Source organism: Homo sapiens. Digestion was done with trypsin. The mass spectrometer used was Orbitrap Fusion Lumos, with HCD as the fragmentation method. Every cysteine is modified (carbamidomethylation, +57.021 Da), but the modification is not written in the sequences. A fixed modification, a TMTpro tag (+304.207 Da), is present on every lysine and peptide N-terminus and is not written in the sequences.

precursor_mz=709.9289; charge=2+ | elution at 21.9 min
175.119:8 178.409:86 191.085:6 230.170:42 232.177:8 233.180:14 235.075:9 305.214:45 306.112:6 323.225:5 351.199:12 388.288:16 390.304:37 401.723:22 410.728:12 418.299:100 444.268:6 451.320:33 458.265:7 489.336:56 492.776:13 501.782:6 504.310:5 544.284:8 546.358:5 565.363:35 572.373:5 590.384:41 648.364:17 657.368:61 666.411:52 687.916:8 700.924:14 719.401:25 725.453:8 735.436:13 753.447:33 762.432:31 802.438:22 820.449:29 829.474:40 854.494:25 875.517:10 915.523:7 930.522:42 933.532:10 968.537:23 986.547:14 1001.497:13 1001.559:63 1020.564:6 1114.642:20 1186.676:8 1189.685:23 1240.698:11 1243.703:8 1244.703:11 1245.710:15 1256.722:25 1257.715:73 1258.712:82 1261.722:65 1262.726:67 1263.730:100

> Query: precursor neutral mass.
That works out to 1417.843 Da: (m/z − 1.00728) × 2.

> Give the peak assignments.
b1 418.299; y6 1001.559; b2 489.336; y3 666.411; intact tag 305.214; y5 930.522; b3 590.384; y4 829.474; a1 390.304; y2 565.363; b4 753.447; y1 451.320; b5 854.494; b6 968.537; parent-18^2 700.924; b4-18 735.436; a4 725.453; b3-18 572.373

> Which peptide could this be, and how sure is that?
LATYTNK - firm

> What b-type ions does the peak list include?
b1, b2, b3, b4, b5 and b6.

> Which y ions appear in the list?
y1, y2, y3, y4, y5 and y6.

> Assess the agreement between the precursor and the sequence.
The calculated m/z is 709.9286, so the error is +0.4 ppm.